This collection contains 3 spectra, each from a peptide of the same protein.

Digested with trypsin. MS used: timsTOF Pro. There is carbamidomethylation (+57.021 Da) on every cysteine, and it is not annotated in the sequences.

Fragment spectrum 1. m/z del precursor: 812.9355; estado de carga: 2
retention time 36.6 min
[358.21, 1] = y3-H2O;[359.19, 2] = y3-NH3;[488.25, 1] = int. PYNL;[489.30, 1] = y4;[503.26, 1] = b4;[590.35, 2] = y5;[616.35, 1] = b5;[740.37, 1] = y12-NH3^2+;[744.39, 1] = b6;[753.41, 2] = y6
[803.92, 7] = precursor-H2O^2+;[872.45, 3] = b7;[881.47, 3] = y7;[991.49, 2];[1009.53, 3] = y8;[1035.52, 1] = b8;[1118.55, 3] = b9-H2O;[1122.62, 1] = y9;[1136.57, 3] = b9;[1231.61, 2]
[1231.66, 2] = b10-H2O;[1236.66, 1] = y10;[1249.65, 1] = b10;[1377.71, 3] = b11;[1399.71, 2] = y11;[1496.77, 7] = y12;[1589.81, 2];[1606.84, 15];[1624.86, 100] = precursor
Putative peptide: KPYNLQQYTLQTK
Certainty: 0.99

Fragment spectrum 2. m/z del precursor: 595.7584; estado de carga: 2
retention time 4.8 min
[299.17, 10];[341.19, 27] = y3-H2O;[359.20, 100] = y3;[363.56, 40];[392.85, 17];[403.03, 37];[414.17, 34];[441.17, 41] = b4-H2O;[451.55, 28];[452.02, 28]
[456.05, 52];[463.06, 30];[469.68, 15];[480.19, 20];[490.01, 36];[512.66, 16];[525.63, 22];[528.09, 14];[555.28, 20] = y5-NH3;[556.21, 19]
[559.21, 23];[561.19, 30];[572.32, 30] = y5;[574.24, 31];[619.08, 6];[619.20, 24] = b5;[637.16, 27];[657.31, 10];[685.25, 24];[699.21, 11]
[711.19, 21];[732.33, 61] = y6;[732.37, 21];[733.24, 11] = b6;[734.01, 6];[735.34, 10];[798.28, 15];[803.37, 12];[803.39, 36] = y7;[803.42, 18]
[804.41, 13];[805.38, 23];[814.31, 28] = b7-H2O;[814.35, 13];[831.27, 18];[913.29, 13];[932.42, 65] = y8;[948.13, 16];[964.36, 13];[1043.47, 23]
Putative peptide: EEEACNVPSR
Certainty: 0.99

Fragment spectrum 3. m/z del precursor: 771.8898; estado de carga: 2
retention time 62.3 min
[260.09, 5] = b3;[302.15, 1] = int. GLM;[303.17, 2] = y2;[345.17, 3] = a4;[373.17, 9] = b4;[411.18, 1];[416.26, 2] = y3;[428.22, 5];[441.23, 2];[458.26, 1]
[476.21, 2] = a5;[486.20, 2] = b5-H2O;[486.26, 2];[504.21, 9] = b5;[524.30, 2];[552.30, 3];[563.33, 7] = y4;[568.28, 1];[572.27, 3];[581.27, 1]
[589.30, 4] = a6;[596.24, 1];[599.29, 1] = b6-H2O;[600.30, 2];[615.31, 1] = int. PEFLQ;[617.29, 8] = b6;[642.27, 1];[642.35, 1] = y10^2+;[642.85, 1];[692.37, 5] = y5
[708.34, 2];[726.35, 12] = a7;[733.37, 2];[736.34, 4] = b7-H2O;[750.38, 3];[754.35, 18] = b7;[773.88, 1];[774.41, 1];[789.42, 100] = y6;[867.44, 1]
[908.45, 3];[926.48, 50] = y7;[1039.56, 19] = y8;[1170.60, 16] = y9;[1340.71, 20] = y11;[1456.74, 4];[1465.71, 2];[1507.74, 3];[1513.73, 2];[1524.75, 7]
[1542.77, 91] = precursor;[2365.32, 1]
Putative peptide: SDGLMLHPEFLQR
Certainty: 0.99

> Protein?
Complement component C8 beta chain (LOC116045616, A0A8D0AA01, Sander lucioperca).

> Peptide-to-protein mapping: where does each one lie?
EEEACNVPSR (104-113), KPYNLQQYTLQTK (212-224), SDGLMLHPEFLQR (308-320).

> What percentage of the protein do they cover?
In residues: 36 of 592, or 6%.